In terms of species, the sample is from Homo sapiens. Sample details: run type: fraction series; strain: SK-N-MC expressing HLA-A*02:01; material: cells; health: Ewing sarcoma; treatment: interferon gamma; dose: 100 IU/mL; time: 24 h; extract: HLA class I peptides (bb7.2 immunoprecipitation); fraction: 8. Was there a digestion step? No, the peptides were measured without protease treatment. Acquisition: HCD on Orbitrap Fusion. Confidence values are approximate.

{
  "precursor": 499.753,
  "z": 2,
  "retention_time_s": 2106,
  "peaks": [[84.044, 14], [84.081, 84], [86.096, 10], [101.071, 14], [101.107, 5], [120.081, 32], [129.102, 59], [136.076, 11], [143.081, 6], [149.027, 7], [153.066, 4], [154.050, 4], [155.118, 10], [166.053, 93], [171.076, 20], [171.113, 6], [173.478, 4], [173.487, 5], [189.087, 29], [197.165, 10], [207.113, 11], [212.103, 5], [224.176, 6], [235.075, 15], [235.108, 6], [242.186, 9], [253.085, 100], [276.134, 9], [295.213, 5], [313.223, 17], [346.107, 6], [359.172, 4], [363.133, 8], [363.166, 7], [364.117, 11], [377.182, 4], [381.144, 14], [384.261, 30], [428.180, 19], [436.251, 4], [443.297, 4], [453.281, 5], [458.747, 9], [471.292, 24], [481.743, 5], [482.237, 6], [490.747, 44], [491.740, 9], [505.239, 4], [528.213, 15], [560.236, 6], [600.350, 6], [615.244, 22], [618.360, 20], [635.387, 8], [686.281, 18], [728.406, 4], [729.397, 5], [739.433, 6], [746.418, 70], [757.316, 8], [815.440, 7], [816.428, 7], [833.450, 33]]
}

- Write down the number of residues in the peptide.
  It has 9 residues.

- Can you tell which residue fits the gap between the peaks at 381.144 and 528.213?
  Delta = 147.069; match: phenylalanine (F) (residue mass 147.068).

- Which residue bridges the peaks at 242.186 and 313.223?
  The residue mass of alanine (A) is 71.037, which matches the gap of 71.037.

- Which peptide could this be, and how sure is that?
  KLAASFQSM(ox)
Confidence in the match: 99%
Also possible: none in contention

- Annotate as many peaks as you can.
  Q-NH3 immonium at 84.044, K-NH3 immonium at 84.081, L/I immonium at 86.096, Q immonium at 101.071, a1 at 101.107, F immonium at 120.081, int(AA) at 143.081, y1 at 166.053, y2-CH4SO at 189.087, int(SF-CO) at 207.113, b2-H2O at 224.176, y2-H2O at 235.075, int(SF) at 235.108, b2 at 242.186, y2 at 253.085, int(FQ) at 276.134, b3-H2O at 295.213, b3 at 313.223, y3-H2O at 363.133, int(SFQ) at 363.166, y3-NH3 at 364.117, int(AASF) at 377.182, y3 at 381.144, b4 at 384.261, a5 at 443.297, b5-H2O at 453.281, b5 at 471.292, p-H2O++ at 490.747, y4 at 528.213, b6-H2O at 600.350, y5 at 615.244, b6 at 618.360, y6 at 686.281, b7-H2O at 728.406, b7-NH3 at 729.397, b7 at 746.418, y7 at 757.316, b8-H2O at 815.440, b8-NH3 at 816.428, b8 at 833.450

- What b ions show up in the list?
  b2, b3, b4, b5, b6, b7 and b8.

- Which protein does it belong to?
  Ras-related GTP-binding protein A (RRAGA, Q7L523), residues 244 to 252; it is shared, with other genes numbering 1.